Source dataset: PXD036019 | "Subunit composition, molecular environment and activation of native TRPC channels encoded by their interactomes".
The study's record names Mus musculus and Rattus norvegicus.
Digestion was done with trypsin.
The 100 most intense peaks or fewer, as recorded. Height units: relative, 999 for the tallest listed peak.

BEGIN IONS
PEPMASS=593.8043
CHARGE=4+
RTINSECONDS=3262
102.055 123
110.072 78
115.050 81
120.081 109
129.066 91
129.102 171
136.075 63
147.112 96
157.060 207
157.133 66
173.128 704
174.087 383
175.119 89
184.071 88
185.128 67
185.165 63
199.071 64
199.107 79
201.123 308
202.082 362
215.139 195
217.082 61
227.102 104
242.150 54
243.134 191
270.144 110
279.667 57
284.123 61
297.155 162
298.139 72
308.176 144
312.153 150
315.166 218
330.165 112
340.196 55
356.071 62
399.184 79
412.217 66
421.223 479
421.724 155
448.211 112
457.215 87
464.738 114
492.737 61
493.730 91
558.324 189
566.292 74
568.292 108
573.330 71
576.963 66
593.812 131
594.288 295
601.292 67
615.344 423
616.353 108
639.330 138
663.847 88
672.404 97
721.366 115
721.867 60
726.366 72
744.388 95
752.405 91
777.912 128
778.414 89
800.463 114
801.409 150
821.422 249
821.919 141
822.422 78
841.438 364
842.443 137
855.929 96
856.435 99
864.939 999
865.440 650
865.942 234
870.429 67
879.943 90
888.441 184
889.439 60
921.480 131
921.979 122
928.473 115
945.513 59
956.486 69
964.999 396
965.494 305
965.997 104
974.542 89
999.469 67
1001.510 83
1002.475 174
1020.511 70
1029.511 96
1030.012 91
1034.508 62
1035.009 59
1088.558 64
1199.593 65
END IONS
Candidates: {"NSLESISSIDRELSPEGPGKEK": "99%"}
Mods: none; Precursor error: +0.6 ppm; Share of listed intensity explained: 73%; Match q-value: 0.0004; Observed mass: 2371.188 Da; Residues the ladder does not order: N1-S2, R11-L13, P18-E21
Fragment assignments: [(102.06, "immonium E"), (129.10, "y1-H2O"), (147.11, "y1"), (173.13, "int. SL-CO"), (174.09, "a2"), (184.07, "b2-H2O"), (199.07, "int. ES-H2O"), (199.11, "int. PE-CO"), (201.12, "int. SL"), (202.08, "b2"), (215.14, "int. LE-CO"), (217.08, "int. ES"), (227.10, "int. PE"), (243.13, "int. LE"), (279.67, "y5^2+"), (284.12, "int. PEG"), (297.16, "b3-H2O"), (298.14, "b3-NH3"), (308.18, "y6^2+"), (312.15, "int. SLE-H2O"), (315.17, "b3"), (330.17, "int. SLE"), (340.20, "int. GPGK"), (412.22, "y8-H2O^2+"), (421.22, "y8^2+"), (421.72, "y8^2+ iso1"), (464.74, "y9^2+"), (558.32, "y5"), (566.29, "int. PEGPGK"), (576.96, "y16^3+"), (615.34, "y6"), (616.35, "y6 iso1"), (663.85, "y12^2+"), (721.37, "y13^2+"), (721.87, "y13^2+ iso1"), (744.39, "y7"), (777.91, "y14^2+"), (778.41, "y14^2+ iso1"), (821.42, "y15^2+"), (821.92, "y15^2+ iso1"), (822.42, "y15^2+ iso2"), (841.44, "y8"), (842.44, "y8 iso1"), (855.93, "y16-H2O^2+"), (856.44, "y16-H2O^2+ iso1"), (864.94, "y16^2+"), (865.44, "y16^2+ iso1"), (865.94, "y16^2+ iso2"), (870.43, "b16-H2O^2+"), (921.48, "y17^2+"), (921.98, "y17^2+ iso1"), (928.47, "y9"), (965.00, "y18^2+"), (965.49, "y18^2+ iso1"), (966.00, "y18^2+ iso2"), (1020.51, "y19-H2O^2+"), (1029.51, "y19^2+"), (1030.01, "y19^2+ iso1")]